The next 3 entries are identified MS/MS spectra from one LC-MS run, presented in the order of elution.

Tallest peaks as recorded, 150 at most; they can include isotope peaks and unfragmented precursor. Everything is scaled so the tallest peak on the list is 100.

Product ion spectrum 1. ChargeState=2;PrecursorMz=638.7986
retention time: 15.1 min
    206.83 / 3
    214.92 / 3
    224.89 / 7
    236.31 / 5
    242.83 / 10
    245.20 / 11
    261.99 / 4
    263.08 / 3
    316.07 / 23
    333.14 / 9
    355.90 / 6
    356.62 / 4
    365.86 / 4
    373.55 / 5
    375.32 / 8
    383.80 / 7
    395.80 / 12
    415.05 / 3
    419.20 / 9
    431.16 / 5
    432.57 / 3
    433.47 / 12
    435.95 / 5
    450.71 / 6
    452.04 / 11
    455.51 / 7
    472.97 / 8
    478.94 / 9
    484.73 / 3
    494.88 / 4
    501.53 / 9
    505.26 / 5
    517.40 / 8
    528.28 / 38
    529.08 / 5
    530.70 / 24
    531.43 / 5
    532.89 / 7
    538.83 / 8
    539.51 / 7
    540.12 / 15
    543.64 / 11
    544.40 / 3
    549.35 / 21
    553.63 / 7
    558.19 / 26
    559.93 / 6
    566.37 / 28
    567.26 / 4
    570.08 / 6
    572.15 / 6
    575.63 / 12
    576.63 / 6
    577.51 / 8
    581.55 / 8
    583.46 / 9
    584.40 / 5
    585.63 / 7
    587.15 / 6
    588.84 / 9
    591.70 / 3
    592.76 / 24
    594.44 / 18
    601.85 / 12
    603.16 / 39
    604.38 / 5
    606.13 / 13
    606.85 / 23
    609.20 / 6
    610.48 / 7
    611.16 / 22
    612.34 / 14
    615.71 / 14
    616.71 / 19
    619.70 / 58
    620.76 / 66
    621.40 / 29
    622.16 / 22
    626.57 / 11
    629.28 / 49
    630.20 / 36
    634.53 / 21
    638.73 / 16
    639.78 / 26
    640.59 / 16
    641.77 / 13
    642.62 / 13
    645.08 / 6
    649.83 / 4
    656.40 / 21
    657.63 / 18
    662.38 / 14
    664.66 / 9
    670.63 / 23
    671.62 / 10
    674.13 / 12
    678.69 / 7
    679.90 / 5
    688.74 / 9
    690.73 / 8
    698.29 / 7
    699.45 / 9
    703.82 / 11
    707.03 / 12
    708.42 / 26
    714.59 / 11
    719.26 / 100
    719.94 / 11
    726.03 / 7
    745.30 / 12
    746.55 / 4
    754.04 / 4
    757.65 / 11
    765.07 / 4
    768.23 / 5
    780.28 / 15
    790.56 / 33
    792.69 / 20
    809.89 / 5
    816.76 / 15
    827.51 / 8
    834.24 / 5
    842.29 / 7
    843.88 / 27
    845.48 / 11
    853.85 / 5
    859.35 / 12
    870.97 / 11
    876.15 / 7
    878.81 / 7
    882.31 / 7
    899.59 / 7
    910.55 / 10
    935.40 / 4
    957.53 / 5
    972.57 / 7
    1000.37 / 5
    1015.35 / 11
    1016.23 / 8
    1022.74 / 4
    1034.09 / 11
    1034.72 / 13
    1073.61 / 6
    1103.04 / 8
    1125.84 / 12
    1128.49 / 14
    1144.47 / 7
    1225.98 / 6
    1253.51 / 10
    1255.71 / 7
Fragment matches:
y7+	719.26
y8+	790.56
y8++	395.80
b5+	558.19
b5-H2O+	540.12
Possible identities:
  ELDEAPSTEGTK (prob. 90%)
Taxon: Desulfovibrio falkowii; Measured neutral mass: 1275.583 Da

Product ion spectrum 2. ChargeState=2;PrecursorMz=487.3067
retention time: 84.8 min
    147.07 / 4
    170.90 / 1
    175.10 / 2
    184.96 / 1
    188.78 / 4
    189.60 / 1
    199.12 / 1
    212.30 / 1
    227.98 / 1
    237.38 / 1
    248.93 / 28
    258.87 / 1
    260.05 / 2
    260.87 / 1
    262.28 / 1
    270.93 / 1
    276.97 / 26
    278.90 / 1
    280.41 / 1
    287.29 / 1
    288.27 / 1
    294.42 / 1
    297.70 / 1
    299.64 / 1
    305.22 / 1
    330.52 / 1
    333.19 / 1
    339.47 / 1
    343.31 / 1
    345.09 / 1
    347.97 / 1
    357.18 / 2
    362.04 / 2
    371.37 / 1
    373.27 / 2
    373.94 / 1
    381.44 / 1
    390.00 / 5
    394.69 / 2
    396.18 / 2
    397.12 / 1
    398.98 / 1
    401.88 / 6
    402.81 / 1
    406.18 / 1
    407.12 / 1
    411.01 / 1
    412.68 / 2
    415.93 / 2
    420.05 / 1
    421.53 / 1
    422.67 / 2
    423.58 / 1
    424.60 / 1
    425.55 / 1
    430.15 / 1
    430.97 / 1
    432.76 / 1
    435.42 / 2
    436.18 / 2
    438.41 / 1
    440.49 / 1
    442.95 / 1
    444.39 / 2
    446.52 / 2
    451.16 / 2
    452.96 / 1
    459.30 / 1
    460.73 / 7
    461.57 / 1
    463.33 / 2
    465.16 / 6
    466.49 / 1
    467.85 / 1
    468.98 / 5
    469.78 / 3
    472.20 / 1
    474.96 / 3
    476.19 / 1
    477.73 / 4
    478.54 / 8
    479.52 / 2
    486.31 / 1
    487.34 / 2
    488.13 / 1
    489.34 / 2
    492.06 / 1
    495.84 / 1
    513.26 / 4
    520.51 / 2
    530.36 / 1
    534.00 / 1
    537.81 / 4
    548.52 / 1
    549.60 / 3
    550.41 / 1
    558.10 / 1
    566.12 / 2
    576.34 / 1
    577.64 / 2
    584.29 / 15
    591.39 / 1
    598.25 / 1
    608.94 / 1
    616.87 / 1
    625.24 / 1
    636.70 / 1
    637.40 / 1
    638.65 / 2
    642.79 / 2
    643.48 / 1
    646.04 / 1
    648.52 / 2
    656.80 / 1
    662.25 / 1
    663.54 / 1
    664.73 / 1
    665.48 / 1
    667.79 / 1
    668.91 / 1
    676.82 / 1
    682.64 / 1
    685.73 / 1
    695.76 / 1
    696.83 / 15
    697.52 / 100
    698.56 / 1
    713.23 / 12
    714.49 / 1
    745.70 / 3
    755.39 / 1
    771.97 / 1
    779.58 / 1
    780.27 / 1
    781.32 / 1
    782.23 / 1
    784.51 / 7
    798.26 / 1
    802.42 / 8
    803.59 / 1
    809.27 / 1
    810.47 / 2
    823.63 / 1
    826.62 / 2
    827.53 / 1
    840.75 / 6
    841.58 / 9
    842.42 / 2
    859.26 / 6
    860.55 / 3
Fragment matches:
y1+	147.07
y5+	513.26
y6+	584.29
y7+	697.52
y8+	810.47
b2+	276.97
b3+	390.00
a2+	248.93
precursor-H2O++	478.54
y7+ 13C	698.56
Possible identities:
  YILAPVGLK (prob. 99%)
Taxon: Desulfovibrio falkowii; Measured neutral mass: 972.599 Da

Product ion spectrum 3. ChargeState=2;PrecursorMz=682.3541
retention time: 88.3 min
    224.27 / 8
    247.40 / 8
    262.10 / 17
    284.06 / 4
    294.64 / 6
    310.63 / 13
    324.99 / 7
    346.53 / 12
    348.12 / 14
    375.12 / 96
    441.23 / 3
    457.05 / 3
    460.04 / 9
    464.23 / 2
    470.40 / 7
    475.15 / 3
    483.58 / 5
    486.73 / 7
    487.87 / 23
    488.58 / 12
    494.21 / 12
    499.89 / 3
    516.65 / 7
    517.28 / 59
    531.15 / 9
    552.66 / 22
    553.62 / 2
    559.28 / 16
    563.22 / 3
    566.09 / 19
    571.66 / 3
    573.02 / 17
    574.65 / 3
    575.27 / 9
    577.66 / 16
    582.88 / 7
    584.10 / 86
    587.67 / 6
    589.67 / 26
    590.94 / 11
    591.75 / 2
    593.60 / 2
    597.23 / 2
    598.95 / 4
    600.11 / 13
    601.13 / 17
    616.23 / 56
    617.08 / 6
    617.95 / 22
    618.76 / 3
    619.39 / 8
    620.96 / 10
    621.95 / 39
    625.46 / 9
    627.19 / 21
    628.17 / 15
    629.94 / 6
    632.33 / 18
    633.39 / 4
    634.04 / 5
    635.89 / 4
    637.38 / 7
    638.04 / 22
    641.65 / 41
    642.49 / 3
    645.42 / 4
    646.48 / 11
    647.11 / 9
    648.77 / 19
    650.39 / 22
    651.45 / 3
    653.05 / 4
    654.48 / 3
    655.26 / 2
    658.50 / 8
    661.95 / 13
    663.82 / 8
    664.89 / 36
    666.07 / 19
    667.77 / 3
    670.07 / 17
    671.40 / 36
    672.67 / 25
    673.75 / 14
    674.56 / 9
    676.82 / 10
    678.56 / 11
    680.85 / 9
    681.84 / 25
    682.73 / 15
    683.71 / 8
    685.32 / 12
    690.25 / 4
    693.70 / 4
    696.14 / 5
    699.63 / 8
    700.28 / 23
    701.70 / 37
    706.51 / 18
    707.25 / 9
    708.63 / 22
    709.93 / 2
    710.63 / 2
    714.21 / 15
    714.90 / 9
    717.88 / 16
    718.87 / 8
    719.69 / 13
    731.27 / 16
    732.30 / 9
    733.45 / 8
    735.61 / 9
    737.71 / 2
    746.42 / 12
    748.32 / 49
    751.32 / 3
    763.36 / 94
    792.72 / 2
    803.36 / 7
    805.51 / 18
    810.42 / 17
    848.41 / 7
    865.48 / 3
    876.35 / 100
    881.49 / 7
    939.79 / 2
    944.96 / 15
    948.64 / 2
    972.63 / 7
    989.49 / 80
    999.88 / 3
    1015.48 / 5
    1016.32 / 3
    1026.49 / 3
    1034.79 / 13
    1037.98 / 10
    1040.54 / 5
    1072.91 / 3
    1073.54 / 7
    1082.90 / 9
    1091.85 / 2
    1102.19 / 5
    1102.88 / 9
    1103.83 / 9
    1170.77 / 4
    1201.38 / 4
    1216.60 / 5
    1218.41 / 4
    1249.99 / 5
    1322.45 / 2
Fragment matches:
y4+	348.12
y6+	559.28
y7+	616.23
y8+	763.36
y9+	876.35
y10+	989.49
y12+	1216.60
b2+	262.10
b3+	375.12
b5+	601.13
b6+	748.32
b7+	805.51
b10+	1073.54
b6-NH3+	731.27
y7+ 13C	617.08
b6-NH3+ 13C	732.30
Possible identities:
  M[Oxidation]NILIFGPNGSGK (prob. 99%)
Taxon: Desulfovibrio falkowii; Measured neutral mass: 1362.694 Da

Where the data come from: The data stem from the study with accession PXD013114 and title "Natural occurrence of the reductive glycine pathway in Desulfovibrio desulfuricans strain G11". The sample was sourced from Desulfovibrio falkowii. Tests whether Desulfovibrio desulfuricans strain G11 fixes CO2 through the reductive glycine pathway. Label-free proteomes of cells grown autotrophically (H2/CO2/sulphate) were compared with cells grown heterotrophically with added acetate (acetate/H2/CO2/sulphate), in biological replicates; only two heterotrophic runs are in this set. Cell pellets sonicated; 10 µg protein on C18 Empore stage-tip, DTT reduction, alkylation, on-tip trypsin digestion; nanoLC (Magic C18AQ) with LTQ-Orbitrap XL, label-free. Conditions of this sample: strain: G11 (DSM 7057); material: cells; medium: heterotrophic (acetate/H2/CO2/sulphate); time: late exponential phase. Peptides were generated by digestion with trypsin. Precursors were fragmented using CID. Fragments were measured at unit resolution, so match them within 0.5 m/z.